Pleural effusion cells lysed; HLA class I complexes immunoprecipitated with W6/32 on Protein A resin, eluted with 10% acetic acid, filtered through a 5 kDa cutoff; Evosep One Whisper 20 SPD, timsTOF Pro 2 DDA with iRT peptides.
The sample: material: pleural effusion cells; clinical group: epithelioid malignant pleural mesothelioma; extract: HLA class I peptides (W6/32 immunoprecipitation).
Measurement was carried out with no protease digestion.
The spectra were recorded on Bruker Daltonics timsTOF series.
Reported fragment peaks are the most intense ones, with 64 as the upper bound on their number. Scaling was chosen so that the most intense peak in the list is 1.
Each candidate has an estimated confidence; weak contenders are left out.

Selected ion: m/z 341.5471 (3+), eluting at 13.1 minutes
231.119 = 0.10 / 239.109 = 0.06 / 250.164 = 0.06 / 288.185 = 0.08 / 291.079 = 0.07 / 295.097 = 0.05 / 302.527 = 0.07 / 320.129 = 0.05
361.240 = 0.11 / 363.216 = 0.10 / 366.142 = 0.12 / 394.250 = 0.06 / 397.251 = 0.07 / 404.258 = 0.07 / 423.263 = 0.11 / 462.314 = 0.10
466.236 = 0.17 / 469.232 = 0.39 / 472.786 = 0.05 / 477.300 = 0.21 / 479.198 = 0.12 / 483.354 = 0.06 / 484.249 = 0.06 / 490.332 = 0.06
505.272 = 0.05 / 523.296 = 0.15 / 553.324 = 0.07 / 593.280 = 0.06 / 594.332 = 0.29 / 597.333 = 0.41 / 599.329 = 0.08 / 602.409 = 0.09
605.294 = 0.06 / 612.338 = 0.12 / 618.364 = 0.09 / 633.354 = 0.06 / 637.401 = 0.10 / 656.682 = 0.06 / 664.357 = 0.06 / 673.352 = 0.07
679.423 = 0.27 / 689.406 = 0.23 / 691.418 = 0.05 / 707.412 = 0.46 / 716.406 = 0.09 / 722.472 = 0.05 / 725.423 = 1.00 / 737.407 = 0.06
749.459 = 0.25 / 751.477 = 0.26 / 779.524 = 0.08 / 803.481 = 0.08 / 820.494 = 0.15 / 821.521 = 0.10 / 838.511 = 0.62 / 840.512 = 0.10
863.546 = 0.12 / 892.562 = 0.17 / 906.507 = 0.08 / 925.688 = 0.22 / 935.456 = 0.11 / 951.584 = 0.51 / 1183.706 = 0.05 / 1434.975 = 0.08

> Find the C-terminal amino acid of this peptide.
It is leucine or isoleucine (L/I).

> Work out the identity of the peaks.
469.23  y4
597.33  y5 +K
725.42  y6 +K
363.22  y6^2+
838.51  y7 +L
951.58  y8 +L
820.49  b7
707.41  y6-H2O
803.48  b7-NH3
394.25  int. KKH
466.24  int. KHEA
483.35  int. LLKK
523.30  int. KKHE

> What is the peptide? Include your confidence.
ALLKKHEAL, 99%

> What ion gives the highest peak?
m/z 725.423 is identified as y6, representing the last 6 residues (KKHEAL), charge 1+.

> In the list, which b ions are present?
b7.

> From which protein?
Spectrin alpha chain, non-erythrocytic 1 (SPTAN1, Q13813), residues 927 to 935.

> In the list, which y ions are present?
y4, y5, y6, y7 and y8.